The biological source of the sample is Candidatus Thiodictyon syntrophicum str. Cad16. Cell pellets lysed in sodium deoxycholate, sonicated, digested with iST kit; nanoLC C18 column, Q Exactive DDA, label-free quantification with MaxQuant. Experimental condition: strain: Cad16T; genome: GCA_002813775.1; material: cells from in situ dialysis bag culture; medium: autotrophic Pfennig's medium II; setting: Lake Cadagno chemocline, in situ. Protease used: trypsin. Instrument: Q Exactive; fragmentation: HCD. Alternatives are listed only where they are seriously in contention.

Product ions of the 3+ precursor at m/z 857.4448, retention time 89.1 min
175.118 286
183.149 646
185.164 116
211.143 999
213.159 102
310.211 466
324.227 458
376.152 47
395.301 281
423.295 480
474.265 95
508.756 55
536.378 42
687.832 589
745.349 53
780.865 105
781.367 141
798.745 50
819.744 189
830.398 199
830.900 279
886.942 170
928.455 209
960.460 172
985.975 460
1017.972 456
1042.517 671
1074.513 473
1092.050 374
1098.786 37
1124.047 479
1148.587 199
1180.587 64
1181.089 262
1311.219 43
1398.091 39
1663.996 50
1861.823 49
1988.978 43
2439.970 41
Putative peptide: LPIVIDM(ox)IVADTQEERQEALDR (prob. 99%)
Modifications: oxidation on M7 | Formula: C109H184N30O39S | Theoretical neutral mass: 2569.3058 Da | Mass error: +2.6 ppm | Cleavages seen: 14 of 21 | Precursor neutral mass: 2569.313 Da
Labelled peaks: y_1 (175.118), a_2 (183.149), int. IV-CO (185.164), b_2 (211.143), int. IV (213.159), int. PIV (310.211), b_3 (324.227), int. IDM(ox) (376.152), a_4 (395.301), b_4 (423.295), y_4 (474.265), y_8++ (508.756), b_5 (536.378), y_11++ (687.832), y_12++ (745.349), y_13++ (780.865), y_13++ isotope (781.367), y_21+++ (819.744), y_14++ (830.398), y_14++ isotope (830.900), y_15++ (886.942), y_16-CH4SO++ (928.455), y_16++ (960.460), y_17-CH4SO++ (985.975), y_17++ (1017.972), y_18-CH4SO++ (1042.517), y_18++ (1074.513), y_19-CH4SO++ (1092.050), y_19++ (1124.047), y_20-CH4SO++ (1148.587), y_20++ (1180.587)